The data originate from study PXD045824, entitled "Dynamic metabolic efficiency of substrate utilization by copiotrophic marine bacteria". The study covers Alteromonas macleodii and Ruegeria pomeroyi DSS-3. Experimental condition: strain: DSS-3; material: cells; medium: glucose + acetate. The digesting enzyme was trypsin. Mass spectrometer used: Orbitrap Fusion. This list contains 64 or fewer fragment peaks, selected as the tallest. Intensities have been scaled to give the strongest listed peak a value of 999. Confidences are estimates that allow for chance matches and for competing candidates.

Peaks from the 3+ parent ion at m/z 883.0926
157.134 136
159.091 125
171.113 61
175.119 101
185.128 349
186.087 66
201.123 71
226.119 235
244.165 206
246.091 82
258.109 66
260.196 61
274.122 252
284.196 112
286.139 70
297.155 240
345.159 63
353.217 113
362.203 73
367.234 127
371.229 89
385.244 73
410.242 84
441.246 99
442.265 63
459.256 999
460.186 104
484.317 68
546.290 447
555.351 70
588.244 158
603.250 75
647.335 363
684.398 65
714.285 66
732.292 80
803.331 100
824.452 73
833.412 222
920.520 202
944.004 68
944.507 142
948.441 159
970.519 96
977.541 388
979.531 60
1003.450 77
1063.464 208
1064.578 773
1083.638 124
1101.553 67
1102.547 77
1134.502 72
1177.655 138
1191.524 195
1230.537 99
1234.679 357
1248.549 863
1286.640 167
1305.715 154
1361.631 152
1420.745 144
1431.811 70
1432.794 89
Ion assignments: 362.20 y4 | 459.26 y5 +P | 546.29 y6 +S | 647.34 y7 +T | 833.41 y8 +W | 948.44 y9 +D | 1063.46 y10 +D | 1134.50 y11 +A | 1191.52 y12 +G | 1248.55 y13 +G | 1361.63 y14 +I | 185.13 b2 +IA | 284.20 b3 +V | 371.23 b4 +S | 484.32 b5 +L | 555.35 b6 +A | 684.40 b7 +E | 970.52 b10 +GTQ | 1101.55 b11 +M | 1286.64 b13 +NA | 441.25 y5-H2O | 1230.54 y13-H2O | 353.22 b4-H2O | 824.45 b9-H2O | 157.13 a2 | 171.11 internal AV | 186.09 internal NA | 201.12 internal SL | 246.09 internal MN | 258.11 internal AEG | 286.14 internal TSP | 159.09 W immonium
First choice: IAVSLAEGTQMNAIGGADDWTSPGGTK
Confidence: 0.99
Mass error: -1.3 ppm; Cleavages seen: 19 of 26; Protein: D-xylose-binding periplasmic protein (xylF, Q5LV41); Organism: Ruegeria pomeroyi; Neutral mass: 2646.256 Da; Order not shown by the fragments: I1-A2, G8-Q10, N12-A13, G24-K27